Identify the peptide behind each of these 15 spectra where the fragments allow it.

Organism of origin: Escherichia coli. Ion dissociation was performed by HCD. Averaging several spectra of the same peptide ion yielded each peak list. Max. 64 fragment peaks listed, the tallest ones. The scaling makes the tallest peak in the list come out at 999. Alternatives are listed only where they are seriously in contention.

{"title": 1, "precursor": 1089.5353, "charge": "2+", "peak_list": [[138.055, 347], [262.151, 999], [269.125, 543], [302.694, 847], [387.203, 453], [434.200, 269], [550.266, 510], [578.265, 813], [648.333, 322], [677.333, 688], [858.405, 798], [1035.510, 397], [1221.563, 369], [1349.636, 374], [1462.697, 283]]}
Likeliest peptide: NATLNTTIQADNSSVTLGDSR - 90%
PTMs: none; Cleavages seen: 6 of 20; Order not shown by the fragments: N1-I8, A10-D11, N12-V15, T16-L17, G18-D19, S20-R21
Assigned peaks: y2 262.151; b3-H2O 269.125; y10 1035.510; y13 1349.636; y12 1221.563; y6 648.333; y4 434.200

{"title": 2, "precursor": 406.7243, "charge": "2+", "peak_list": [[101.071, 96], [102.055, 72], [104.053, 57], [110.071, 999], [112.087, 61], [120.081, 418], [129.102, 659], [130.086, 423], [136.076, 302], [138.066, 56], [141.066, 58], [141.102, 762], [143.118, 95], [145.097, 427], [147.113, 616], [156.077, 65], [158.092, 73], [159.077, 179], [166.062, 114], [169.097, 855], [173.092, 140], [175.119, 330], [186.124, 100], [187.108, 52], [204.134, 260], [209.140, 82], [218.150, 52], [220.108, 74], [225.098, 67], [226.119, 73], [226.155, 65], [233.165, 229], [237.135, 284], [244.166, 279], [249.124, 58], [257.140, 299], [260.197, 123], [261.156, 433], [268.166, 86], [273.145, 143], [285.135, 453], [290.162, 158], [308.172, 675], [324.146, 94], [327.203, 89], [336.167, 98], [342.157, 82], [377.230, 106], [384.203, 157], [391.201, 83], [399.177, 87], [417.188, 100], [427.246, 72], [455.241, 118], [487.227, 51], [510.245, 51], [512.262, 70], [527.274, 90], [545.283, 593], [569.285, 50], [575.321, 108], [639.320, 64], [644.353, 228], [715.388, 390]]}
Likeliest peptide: PAVHFGGK - 99%
PTMs: none; Cleavages seen: 6 of 7; Order not shown by the fragments: H4-F5
Assigned peaks: imm(H) 110.071; b2 169.097; a2 141.102; int AVH 308.172; y1-H2O 129.102; y1 147.113; y5 545.283; int HF 285.135; y3 261.156; y1-NH3 130.086; imm(F) 120.081; y7 715.388; int HF-CO 257.140; int VH 237.135; y2 204.134; y6 644.353; int VHF 384.203; y5²⁺ 273.145; int AVHF 455.241; y2-H2O 186.124; int HFGG 399.177; b3 268.166; y4-NH3 391.201; int VH-CO 209.140; int HFG 342.157; y2-NH3 187.108

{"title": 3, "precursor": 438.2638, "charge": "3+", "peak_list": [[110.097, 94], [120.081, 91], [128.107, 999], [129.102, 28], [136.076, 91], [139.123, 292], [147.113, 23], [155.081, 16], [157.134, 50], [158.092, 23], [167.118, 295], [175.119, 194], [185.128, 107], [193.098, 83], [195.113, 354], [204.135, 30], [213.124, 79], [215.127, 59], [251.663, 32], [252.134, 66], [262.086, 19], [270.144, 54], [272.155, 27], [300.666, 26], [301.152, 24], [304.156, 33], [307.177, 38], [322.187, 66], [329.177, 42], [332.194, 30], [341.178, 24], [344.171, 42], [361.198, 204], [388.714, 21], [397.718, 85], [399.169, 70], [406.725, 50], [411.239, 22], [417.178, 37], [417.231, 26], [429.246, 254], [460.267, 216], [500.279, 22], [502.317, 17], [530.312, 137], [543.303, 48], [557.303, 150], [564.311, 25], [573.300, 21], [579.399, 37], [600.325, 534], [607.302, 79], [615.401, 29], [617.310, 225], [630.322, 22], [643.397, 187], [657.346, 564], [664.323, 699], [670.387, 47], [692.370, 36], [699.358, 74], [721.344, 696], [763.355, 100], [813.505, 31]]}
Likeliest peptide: M(+15.99)RIILLGAPGAGK - 90%
PTMs: oxidation on M1; Cleavages seen: 9 of 12; Order not shown by the fragments: M1-I3, G10-A11
Assigned peaks: y5 429.246; b5 643.397; y7 557.303; b4 530.312; y5²⁺ 215.127; y8 670.387; b5-CH4SO 579.399; b7 813.505; y4 332.194; y2 204.135; a5 615.401; y1-H2O 129.102; b3 417.231; y1 147.113; y6 500.279; a4 502.317

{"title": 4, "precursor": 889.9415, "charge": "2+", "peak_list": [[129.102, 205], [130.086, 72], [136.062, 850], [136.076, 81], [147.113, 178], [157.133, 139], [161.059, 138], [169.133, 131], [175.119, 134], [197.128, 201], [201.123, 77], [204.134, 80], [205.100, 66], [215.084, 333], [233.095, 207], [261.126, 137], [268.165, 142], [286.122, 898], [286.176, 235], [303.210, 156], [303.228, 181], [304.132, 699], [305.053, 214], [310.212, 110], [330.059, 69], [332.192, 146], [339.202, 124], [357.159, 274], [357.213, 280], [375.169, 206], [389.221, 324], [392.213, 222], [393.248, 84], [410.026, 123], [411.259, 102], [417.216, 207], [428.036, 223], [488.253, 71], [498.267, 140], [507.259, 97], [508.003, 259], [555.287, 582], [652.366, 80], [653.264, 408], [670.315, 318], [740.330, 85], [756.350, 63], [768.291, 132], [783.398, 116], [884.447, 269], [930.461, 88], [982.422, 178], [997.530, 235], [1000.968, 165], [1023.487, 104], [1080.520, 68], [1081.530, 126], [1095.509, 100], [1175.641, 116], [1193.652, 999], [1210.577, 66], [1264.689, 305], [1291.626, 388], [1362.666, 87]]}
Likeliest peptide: MTAIAPVITIDGPS(+79.97)GAGK - 99%
PTMs: phosphorylation on S14; Cleavages seen: 11 of 17; Order not shown by the fragments: M1-T2, P6-V7, T9-I10, G12-S14, G15-A16
Assigned peaks: y13-H3PO4 1193.652; b3-H2O 286.122; b3 304.132; y7-H3PO4 555.287; y7 653.264; y13 1291.626; b2-H2O 215.084; a4 389.221; y8-H3PO4 670.315; y14-H3PO4 1264.689; int TAIA 357.213; y10-H3PO4 884.447; int TAI 286.176; y11-H3PO4 997.530; b4 417.216; b2 233.095; y1-H2O 129.102; int PV 197.128; y10 982.422; y1 147.113; y4 332.192; int APV 268.165; y6-H3PO4 498.267; y8 768.291; int PV-CO 169.133; y9-H3PO4 783.398; int PVI 310.212; int PVIT 411.259; y11 1095.509; y14 1362.666; y2 204.134; y1-NH3 130.086; b5 488.253; a2 205.100

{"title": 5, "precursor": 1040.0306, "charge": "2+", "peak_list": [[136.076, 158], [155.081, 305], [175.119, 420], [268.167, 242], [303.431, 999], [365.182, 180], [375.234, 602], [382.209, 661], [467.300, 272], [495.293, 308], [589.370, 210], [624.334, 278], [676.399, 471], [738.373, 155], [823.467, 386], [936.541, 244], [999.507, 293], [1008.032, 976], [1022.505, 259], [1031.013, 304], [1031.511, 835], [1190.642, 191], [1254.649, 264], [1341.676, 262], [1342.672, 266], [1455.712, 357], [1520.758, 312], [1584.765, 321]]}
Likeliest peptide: PGLNIENSGNM(+15.99)LFSTISLR - 99%
PTMs: oxidation on M11; Cleavages seen: 12 of 18; Order not shown by the fragments: P1-G2, G9-L12, T15-I16, S17-L18
Assigned peaks: prec-CH4SO²⁺ 1008.032; prec-NH3²⁺ 1031.511; b4 382.209; y3 375.234; y6 676.399; y1 175.119; y7 823.467; y13 1455.712; y14 1584.765; y14-CH4SO 1520.758; b5 495.293; b2 155.081; b6 624.334; a5 467.300; y12 13C 1342.672; y11 1254.649; y12 1341.676; b3 268.167; y5 589.370; y11-CH4SO 1190.642; b4-NH3 365.182; b7 738.373

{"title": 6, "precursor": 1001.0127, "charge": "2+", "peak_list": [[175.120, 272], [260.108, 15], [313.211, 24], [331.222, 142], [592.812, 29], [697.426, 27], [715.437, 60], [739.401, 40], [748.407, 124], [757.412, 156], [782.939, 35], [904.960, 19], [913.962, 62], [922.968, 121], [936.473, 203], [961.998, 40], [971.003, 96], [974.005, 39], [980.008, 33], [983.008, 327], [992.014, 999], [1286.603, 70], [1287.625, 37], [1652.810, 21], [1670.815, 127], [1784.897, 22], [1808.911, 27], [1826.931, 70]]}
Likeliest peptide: MQIDSKPEELDRLDRR - 90%
PTMs: none; Cleavages seen: 5 of 15; Order not shown by the fragments: M1-Q2, I3-D4, S5-D11, R12-D14
Assigned peaks: prec-H2O²⁺ 992.014; y1 175.120; y12²⁺ 757.412; y2 331.222; b14 1670.815; y12-H2O²⁺ 748.407; b15 1826.931; b11 1286.603; b15²⁺ 913.962; y5 715.437; b11 13C 1287.625; y9-NH3²⁺ 592.812; y5-H2O 697.426; b15-H2O 1808.911; y2-H2O 313.211; b14-H2O 1652.810; b15-H2O²⁺ 904.960; b2 260.108

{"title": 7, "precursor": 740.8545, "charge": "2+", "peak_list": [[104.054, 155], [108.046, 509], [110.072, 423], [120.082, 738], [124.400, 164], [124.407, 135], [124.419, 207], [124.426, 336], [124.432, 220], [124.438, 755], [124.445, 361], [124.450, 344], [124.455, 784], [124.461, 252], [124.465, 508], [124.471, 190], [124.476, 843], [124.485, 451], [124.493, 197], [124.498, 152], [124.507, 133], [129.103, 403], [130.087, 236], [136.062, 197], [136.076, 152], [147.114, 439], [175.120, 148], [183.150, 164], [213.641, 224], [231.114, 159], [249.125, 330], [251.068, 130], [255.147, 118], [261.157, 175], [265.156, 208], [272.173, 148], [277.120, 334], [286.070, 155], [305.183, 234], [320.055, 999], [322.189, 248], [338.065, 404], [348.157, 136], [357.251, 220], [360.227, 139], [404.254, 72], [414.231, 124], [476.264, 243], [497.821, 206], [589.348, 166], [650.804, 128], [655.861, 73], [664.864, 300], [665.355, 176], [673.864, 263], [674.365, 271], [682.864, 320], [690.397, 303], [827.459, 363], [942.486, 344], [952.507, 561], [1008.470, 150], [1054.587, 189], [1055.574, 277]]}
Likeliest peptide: MT(+79.97)ILN(+0.98)HTLGFPR - 99%
PTMs: phosphorylation on T2 and deamidation on N5; Cleavages seen: 8 of 11; Order not shown by the fragments: M1-I3, G9-F10
Assigned peaks: imm(F) 120.082; imm(H) 110.072; y7 827.459; y8 942.486; y6 690.397; y9 1055.574; y4 476.264; y5 589.348; imm(M) 104.054; y2 272.173; y1 175.120; y7²⁺ 414.231; y2-NH3 255.147

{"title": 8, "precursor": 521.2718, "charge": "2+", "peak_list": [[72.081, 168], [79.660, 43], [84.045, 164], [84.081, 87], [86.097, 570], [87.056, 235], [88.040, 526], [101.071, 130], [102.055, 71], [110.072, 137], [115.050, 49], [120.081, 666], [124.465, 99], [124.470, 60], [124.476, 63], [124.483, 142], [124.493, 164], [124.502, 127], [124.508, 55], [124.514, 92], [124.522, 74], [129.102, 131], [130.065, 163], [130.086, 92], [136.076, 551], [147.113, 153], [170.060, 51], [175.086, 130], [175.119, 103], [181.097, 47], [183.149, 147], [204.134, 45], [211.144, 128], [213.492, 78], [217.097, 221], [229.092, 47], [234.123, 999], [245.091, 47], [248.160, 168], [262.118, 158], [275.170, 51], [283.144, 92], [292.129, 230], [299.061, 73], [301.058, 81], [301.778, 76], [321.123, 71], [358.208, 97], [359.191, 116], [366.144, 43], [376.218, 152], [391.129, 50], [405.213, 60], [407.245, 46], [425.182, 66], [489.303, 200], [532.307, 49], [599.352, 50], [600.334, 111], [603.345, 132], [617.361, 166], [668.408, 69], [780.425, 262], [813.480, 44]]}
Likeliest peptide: NFYQIQTK - 99%
PTMs: none; Cleavages seen: 6 of 7; Order not shown by the fragments: N1-F2
Assigned peaks: a2 234.123; imm(F) 120.081; imm(L/I) 86.097; imm(Y) 136.076; y6 780.425; a1 87.056; int YQ 292.129; y4 489.303; y2 248.160; y5 617.361; imm(Q-NH3) 84.045; b2 262.118; y1 147.113; y3 376.218; y1-H2O 129.102; imm(Q) 101.071; y3-NH3 359.191; y5-NH3 600.334; y3-H2O 358.208; y1-NH3 130.086; imm(K-NH3) 84.081; b3 425.182; int YQI 405.213; y5-H2O 599.352; b2-NH3 245.091

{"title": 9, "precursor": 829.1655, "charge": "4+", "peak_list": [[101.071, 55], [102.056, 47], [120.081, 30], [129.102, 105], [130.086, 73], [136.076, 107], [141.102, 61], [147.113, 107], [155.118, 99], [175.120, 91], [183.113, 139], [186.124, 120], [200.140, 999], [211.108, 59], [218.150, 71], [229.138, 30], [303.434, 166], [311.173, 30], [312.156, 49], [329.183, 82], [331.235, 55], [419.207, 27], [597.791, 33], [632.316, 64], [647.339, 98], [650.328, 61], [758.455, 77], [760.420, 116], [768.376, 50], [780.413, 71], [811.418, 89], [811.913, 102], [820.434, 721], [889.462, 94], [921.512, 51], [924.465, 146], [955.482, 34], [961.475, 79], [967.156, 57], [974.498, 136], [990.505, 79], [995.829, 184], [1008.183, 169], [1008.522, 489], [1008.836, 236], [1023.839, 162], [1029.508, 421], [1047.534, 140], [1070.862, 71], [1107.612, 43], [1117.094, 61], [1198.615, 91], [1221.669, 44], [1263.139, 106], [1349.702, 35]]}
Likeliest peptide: NLTSQM(+15.99)VEYGQVKRGELGIM(+15.99)GTELNSDLAK - 90%
PTMs: oxidation on M6 and oxidation on M20; Cleavages seen: 11 of 29; Order not shown by the fragments: N1-L2, S4-I19, N25-D27
Assigned peaks: a2 200.140; y28³⁺ 1029.508; y27³⁺ 995.829; y10 1047.534; y7 760.420; imm(Y) 136.076; y1 147.113; y1-H2O 129.102; y6 647.339; y8 889.462; b3 329.183; y9 990.505; y1-NH3 130.086; y2 218.150; b2-NH3 211.108; imm(Q) 101.071; y3 331.235; b3-NH3 312.156; imm(E) 102.056; y11²⁺ 597.791; b3-H2O 311.173

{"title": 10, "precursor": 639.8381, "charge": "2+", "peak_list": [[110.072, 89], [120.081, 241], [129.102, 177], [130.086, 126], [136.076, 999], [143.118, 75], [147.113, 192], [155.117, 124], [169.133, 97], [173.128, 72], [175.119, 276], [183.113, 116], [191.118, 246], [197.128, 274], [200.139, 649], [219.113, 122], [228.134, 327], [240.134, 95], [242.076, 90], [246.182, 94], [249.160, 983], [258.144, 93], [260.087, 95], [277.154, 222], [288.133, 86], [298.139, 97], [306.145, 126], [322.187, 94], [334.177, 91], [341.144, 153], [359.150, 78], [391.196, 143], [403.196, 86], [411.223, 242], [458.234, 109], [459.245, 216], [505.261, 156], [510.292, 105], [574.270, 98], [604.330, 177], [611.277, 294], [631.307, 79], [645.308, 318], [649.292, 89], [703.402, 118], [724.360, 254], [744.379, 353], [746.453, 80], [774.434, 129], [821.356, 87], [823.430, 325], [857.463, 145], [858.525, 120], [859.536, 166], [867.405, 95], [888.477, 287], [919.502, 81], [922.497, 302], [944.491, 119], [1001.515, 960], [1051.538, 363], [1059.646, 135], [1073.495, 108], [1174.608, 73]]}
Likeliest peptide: NLYNAVVTAADK - 99%
PTMs: none; Cleavages seen: 6 of 11; Order not shown by the fragments: N1-L2, N4-A5, T8-D11
Assigned peaks: imm(Y) 136.076; a2 200.139; y10 1051.538; b2 228.134; y9 888.477; y1 147.113; y1-H2O 129.102; y6 604.330; y5 505.261; b3 391.196; y1-NH3 130.086; y7 703.402; int TAAD 359.150

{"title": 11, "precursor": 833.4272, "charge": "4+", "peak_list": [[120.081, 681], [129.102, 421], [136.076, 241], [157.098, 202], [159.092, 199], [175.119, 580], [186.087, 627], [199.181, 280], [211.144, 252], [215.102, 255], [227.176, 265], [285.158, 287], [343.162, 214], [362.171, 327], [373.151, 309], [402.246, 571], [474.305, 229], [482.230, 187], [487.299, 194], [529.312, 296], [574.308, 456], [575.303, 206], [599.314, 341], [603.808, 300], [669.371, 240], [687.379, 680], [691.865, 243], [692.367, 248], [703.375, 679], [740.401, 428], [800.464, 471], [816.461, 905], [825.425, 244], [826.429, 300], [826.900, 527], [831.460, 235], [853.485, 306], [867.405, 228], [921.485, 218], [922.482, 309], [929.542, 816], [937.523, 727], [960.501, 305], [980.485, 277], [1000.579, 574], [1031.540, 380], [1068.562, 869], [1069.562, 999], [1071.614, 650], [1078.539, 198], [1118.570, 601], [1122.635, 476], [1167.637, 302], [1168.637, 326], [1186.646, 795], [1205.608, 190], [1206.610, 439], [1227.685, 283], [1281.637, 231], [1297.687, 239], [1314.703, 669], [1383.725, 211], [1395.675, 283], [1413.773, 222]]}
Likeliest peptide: NLGGMM(+15.99)RSC(+57.02)AHFGVKGVVVQDAALLESGAAIR - 45% or NLGGM(+15.99)MRSC(+57.02)AHFGVKGVVVQDAALLESGAAIR - 45%
Assigned peaks (top candidate): y8 816.461; y9 929.542; y12 1186.646; imm(F) 120.081; y7 703.375; y13 1314.703; y11 1071.614; y1 175.119; y10 1000.579; y12-H2O 1168.637; b3 285.158; y13-NH3 1297.687; y14 1413.773; int VQD 343.162; y5 487.299

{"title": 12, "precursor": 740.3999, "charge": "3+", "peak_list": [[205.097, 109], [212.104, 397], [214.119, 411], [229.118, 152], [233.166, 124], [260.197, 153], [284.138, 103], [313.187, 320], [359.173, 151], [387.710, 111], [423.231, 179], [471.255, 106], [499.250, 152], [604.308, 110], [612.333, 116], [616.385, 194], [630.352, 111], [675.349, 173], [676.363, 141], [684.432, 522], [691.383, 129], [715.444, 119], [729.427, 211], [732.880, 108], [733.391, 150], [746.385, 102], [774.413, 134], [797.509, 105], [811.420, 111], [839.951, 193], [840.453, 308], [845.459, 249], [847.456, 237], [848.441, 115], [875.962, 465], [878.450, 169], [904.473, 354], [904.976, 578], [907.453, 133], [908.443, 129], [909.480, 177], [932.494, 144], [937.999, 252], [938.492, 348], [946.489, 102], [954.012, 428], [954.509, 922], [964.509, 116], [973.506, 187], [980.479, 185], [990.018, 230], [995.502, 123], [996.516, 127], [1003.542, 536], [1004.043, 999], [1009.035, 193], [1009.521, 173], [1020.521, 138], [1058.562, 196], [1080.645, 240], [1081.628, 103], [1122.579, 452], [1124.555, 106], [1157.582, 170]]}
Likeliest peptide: NVVVETLEQLGIRDMVFTR - 90%
PTMs: none; Cleavages seen: 6 of 18; Order not shown by the fragments: N1-V2, T6-L7, E8-V16, F17-R19
Assigned peaks: y17²⁺ 13C 1004.043; y16²⁺ 13C 954.509; y15²⁺ 13C 904.976; y17²⁺ 1003.542; y16²⁺ 954.012; b2 214.119; y15²⁺ 904.473; b3 313.187; y14²⁺ 13C 840.453; y14²⁺ 839.951; y3 423.231; y12²⁺ 13C 733.391; y8-NH3 1020.521; y7-NH3 907.453; y7-NH3 13C 908.443; b9-NH3 13C 996.516; b9-NH3 995.502; y12²⁺ 732.880

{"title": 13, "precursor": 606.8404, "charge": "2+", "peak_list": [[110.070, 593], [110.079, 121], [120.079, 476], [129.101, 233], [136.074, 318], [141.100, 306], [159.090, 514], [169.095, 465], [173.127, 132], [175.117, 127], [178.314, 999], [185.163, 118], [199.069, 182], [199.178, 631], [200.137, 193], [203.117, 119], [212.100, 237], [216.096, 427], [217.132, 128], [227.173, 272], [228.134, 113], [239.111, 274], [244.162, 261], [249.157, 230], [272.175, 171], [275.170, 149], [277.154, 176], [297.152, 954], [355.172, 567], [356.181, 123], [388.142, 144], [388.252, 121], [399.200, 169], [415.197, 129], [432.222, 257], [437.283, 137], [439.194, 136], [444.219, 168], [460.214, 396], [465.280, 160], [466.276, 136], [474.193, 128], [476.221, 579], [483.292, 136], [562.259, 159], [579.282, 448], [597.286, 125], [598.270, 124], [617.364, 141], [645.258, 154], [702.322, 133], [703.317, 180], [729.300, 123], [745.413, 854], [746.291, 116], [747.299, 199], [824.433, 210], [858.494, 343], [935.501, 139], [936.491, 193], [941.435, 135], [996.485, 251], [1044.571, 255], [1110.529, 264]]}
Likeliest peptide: PAWLGAGTALQK - 99%
PTMs: none; Cleavages seen: 6 of 11; Order not shown by the fragments: P1-A2, G5-A6, G7-A9, Q11-K12
Assigned peaks: y8 745.413; b3 355.172; imm(W) 159.090; b2 169.095; y9 858.494; a2 141.100; y10 1044.571; y1-H2O 129.101; y2 275.170; y6 617.364; b3 13C 356.181; y3 388.252

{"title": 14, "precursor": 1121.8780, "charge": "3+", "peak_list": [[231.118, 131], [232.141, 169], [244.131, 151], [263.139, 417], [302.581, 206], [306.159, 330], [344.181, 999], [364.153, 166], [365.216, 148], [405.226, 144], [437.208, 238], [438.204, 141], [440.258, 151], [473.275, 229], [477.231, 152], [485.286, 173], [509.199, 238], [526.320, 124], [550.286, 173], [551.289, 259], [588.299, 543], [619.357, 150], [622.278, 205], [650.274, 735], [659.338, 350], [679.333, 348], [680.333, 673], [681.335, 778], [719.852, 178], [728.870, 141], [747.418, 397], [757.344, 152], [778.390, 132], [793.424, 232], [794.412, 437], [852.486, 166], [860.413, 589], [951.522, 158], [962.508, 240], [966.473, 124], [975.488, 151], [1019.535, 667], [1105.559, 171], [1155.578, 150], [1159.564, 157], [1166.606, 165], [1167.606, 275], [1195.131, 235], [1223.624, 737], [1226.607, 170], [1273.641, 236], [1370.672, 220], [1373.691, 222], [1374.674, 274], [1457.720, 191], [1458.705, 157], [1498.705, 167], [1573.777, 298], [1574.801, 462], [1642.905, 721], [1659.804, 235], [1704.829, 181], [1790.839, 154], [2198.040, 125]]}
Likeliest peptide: NIVTETTDRELTTVMSN(+0.98)SFGFGGTNATLVMR - 65% or N(+0.98)IVTETTDRELTTVMSNSFGFGGTNATLVMR - 25%
Assigned peaks (top candidate): int ELT 344.181; y12 1223.624; y10 1019.535; b14 13C 1574.801; y2 306.159; b14 1573.777; b12 13C 1374.674; y9 962.508; y16 1659.804; b12 1373.691; y13 1370.672; y14 1457.720; b15 1704.829; y11 1166.606; y14 13C 1458.705; b10 1159.564; y17 1790.839; y5 619.357; y3 405.226; b13-H2O²⁺ 728.870; b14-H2O²⁺ 778.390; b20 2198.040

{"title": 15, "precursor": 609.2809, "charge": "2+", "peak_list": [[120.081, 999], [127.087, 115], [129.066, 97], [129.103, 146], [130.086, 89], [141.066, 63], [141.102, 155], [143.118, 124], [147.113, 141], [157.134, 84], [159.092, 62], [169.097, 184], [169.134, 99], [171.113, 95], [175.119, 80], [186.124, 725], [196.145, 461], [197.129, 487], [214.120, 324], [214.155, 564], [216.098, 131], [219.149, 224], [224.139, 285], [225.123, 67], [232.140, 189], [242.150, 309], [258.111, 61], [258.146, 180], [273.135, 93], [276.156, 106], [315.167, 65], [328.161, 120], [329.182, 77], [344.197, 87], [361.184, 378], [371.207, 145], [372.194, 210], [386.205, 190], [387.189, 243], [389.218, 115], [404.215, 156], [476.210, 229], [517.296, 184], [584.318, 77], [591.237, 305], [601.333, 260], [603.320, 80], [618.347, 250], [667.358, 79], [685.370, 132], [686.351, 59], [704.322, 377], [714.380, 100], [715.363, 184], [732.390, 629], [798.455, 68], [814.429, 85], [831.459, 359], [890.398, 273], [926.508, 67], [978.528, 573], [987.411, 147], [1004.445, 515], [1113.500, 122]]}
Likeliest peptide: NVNWLDDEGR - 99%
PTMs: none; Cleavages seen: 8 of 9; Order not shown by the fragments: N1-V2
Assigned peaks: a2 186.124; y8 1004.445; y3 361.184; y6 704.322; b2 214.120; y5 591.237; y7 890.398; y4 476.210; y2 232.140; y8-NH3 987.411; b3 328.161; y1 175.119; imm(W) 159.092